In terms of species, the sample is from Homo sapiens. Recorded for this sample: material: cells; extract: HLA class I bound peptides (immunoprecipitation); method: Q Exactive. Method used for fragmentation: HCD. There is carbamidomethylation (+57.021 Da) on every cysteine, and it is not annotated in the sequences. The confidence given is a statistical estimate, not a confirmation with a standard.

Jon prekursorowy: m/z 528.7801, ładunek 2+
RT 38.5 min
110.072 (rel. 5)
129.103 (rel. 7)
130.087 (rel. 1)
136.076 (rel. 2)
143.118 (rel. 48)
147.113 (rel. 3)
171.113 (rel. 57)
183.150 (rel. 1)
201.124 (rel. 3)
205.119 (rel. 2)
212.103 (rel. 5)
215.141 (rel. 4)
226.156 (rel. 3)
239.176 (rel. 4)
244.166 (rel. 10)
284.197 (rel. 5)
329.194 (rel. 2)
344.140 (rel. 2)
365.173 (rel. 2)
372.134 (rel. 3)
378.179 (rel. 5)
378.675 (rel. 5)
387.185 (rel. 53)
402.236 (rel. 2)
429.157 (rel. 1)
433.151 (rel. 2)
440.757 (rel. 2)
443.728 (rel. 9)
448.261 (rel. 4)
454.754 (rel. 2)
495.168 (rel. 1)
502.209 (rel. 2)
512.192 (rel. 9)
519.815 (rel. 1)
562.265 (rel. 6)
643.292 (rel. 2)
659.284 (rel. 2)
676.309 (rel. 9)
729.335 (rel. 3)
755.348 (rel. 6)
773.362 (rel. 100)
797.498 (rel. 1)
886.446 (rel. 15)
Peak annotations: 147.113 = y1 +K, 244.166 = y2 +P, 402.236 = y4 +GT, 562.265 = y5 +C, 676.309 = y6 +N, 773.362 = y7 +P, 387.185 = y7^2, 886.446 = y8 +I, 443.728 = y8^2, 171.113 = b2 +AV, 284.197 = b3 +I, 129.103 = y1-H2O, 130.087 = y1-NH3, 226.156 = y2-H2O, 659.284 = y6-NH3, 755.348 = y7-H2O, 378.179 = y7-H2O^2, 378.675 = y7-NH3^2, 143.118 = a2, 212.103 = internal PN, 372.134 = internal PNC, 429.157 = internal PNCG, 433.151 = internal NCGT
Best candidate: AVIPNCGTPK
Estimated confidence: 99%
Modifications: only the fixed ones
Molecular formula: C45H77N13O14S
Calculated monoisotopic mass: 1055.5434 Da
Precursor error: +2.2 ppm
Share of listed intensity explained: 87%
Protein match: Filamin A-interacting protein 1-like (FILIP1L, Q4L180)
Measured neutral mass: 1055.546 Da